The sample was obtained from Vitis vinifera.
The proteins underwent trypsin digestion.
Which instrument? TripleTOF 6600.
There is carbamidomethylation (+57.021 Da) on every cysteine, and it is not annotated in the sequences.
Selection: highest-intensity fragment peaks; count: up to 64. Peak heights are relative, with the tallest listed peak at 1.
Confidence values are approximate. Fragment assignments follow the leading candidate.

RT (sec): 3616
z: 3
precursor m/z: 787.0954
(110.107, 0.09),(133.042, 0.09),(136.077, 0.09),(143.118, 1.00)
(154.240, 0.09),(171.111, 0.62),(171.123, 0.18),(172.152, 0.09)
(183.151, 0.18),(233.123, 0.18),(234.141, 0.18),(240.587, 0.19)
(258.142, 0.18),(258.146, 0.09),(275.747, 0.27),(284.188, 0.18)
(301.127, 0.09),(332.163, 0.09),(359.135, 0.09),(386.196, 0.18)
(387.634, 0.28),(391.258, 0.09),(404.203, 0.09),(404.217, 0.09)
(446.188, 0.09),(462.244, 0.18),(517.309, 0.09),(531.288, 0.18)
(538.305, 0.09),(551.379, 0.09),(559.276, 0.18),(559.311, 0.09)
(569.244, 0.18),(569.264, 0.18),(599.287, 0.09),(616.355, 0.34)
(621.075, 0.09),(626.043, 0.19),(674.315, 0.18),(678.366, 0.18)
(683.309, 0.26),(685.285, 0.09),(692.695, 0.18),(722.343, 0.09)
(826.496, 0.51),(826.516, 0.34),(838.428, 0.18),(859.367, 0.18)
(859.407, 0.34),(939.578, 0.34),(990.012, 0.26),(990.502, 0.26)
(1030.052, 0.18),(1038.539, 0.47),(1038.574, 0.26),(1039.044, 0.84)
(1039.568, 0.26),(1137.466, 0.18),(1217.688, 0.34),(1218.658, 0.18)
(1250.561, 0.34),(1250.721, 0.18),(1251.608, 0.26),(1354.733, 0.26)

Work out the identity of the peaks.
y3 +QEK 404.217, y4 +L 517.309, y5 +V 616.355, y7 +PL 826.496, y8 +L 939.578, y10 +YD 1217.688, y11 +H 1354.733, y16++ 990.012, y17++ +P 1038.539, y17+++ 692.695, b2 +GI 171.111, b3 +I 284.188, y2-H2O 258.146, y3-H2O 386.196, y17-NH3++ 1030.052, a2 143.118, internal PYA 332.163, internal PYANL 559.276, internal PYANLY 722.343, immonium Y 136.077, y16++ M+1 990.502, y17++ M+1 1039.044

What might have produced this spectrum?
GIIPYANLYHYDLPLVLQEK
Conf.: 99%